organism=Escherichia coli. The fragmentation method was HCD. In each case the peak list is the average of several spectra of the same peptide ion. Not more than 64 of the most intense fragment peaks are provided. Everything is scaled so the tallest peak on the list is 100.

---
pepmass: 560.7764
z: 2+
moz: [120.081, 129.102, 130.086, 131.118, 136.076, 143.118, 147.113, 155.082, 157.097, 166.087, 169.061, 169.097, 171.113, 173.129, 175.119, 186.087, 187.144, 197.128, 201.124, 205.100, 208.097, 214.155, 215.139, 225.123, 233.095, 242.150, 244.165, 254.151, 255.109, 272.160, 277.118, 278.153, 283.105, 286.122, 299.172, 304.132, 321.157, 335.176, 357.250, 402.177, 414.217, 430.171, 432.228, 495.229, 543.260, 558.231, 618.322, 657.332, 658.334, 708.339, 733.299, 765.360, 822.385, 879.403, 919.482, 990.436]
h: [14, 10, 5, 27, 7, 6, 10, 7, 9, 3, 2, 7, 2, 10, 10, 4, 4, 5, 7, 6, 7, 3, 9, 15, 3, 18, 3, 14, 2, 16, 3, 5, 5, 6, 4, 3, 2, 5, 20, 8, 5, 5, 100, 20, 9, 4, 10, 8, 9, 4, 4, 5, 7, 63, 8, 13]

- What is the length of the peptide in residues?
  Residue count: 11.

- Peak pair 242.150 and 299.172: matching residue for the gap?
  A gap of 57.022 fits glycine (G), residue mass 57.021.

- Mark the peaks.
  147.11	y1 +K
278.15	y2 +M
335.18	y3 +G
432.23	y4 +P
708.34	y6 +FE
765.36	y7 +G
822.39	y8 +G
879.40	y9 +G
242.15	b2 +IQ
299.17	b3 +G
129.10	y1-H2O
130.09	y1-NH3
414.22	y4-H2O
990.44	y10-NH3
495.23	y10-H2O++
225.12	b2-NH3
543.26	b6-NH3
214.16	a2
155.08	internal PG
186.09	internal QG
205.10	internal GF
277.12	internal FE
286.12	internal PGM
120.08	immonium F

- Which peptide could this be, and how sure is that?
  IQGGGFEPGMK
Confidence in the match: very strong, 99%

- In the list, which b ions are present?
  b2 and b3.

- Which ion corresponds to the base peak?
  m/z 432.228 is due to y4, that is, the last 4 residues (PGMK), charge 1+.